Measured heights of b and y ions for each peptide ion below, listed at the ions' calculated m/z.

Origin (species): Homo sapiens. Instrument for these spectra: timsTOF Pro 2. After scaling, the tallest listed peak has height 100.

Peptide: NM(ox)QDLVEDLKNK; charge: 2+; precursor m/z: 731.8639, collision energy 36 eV
    mz 617.3617 intensity 100 y(5)
    mz 502.3347 intensity 96 y(4)
    mz 389.2507 intensity 67 y(3)
    mz 845.4727 intensity 65 y(7)
    mz 746.4043 intensity 58 y(6)
    mz 958.5568 intensity 27 y(8)
    mz 1201.6423 intensity 10 y(10)

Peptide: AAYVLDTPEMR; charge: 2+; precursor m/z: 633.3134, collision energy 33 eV
    mz 861.4135 intensity 100 y(7)
    mz 633.3025 intensity 91 y(5)
    mz 748.3294 intensity 75 y(6)
    mz 960.4819 intensity 37 y(8)
    mz 532.2548 intensity 34 y(4)
    mz 1123.5452 intensity 25 y(9)
    mz 306.1594 intensity 20 y(2)
    mz 518.2973 intensity 17 b(5)
    mz 633.3243 intensity 15 b(6)
    mz 734.3719 intensity 15 b(7)
    mz 405.2133 intensity 14 b(4)
    mz 306.1448 intensity 14 b(3)
    mz 1194.5824 intensity 13 y(10)
    mz 960.4673 intensity 7 b(9)

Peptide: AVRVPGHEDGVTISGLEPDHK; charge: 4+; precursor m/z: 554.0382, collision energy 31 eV
    mz 509.7569 intensity 100 b(10)^2
    mz 481.2462 intensity 99 b(9)^2
    mz 559.2911 intensity 84 b(11)^2
    mz 738.3837 intensity 78 b(15)^2
    mz 795.3995 intensity 61 y(7)
    mz 496.2514 intensity 58 y(4)
    mz 359.2114 intensity 56 b(7)^2
    mz 441.7194 intensity 55 y(8)^2
    mz 882.4316 intensity 53 y(8)
    mz 738.3781 intensity 51 y(6)
    mz 709.8730 intensity 49 b(14)^2
    mz 625.2940 intensity 47 y(5)
    mz 609.8149 intensity 46 b(12)^2
    mz 426.2823 intensity 44 b(4)
    mz 284.1717 intensity 40 y(2)
    mz 666.3569 intensity 39 b(13)^2
    mz 794.9257 intensity 33 b(16)^2
    mz 1096.5634 intensity 32 y(10)
    mz 1018.5065 intensity 32 b(10)
    mz 399.1987 intensity 27 y(3)
    mz 580.3566 intensity 25 b(6)
    mz 995.5156 intensity 25 y(9)
    mz 961.4850 intensity 19 b(9)
    mz 717.4155 intensity 17 b(7)
    mz 846.4581 intensity 15 b(8)
    mz 1117.5748 intensity 7 b(11)
    mz 1218.6226 intensity 6 b(12)

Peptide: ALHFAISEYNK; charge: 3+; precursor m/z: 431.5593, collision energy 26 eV
    mz 640.2937 intensity 100 y(5)
    mz 322.1874 intensity 86 b(3)
    mz 554.7747 intensity 81 y(9)^2
    mz 370.7081 intensity 78 b(7)^2
    mz 261.1557 intensity 76 y(2)
    mz 424.2191 intensity 73 y(3)
    mz 540.2929 intensity 54 b(5)
    mz 469.2558 intensity 44 b(4)
    mz 753.3777 intensity 44 y(6)
    mz 869.4516 intensity 43 b(8)
    mz 653.3770 intensity 33 b(6)
    mz 553.2617 intensity 26 y(4)
    mz 740.4090 intensity 19 b(7)
    mz 971.4833 intensity 9 y(8)

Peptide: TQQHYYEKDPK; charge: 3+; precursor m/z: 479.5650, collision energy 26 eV
    mz 597.2647 intensity 100 b(9)^2
    mz 645.7911 intensity 61 b(10)^2
    mz 540.2615 intensity 58 y(8)^2
    mz 604.2908 intensity 52 y(9)^2
    mz 539.7513 intensity 51 b(8)^2
    mz 668.3200 intensity 50 y(10)^2
    mz 487.2875 intensity 49 y(4)
    mz 616.3301 intensity 48 y(5)
    mz 950.4003 intensity 46 b(7)
    mz 248.1192 intensity 44 b(4)^2
    mz 821.3577 intensity 39 b(6)
    mz 658.2944 intensity 35 b(5)
    mz 359.1925 intensity 33 y(3)
    mz 942.4567 intensity 31 y(7)
    mz 779.3934 intensity 29 y(6)
    mz 1079.5156 intensity 19 y(8)
    mz 244.1656 intensity 7 y(2)

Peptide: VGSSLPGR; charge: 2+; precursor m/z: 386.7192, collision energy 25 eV
    mz 673.3628 intensity 100 y(7)
    mz 616.3413 intensity 69 y(6)
    mz 329.1932 intensity 32 y(3)
    mz 598.3195 intensity 32 b(7)
    mz 331.1612 intensity 27 b(4)
    mz 529.3093 intensity 26 y(5)
    mz 442.2773 intensity 24 y(4)

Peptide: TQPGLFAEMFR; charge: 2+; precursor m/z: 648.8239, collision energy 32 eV
    mz 1067.5343 intensity 100 y(9)
    mz 453.2278 intensity 89 y(3)
    mz 913.4600 intensity 70 y(7)
    mz 653.3076 intensity 69 y(5)
    mz 800.3760 intensity 40 y(6)
    mz 970.4815 intensity 36 y(8)
    mz 582.2704 intensity 28 y(4)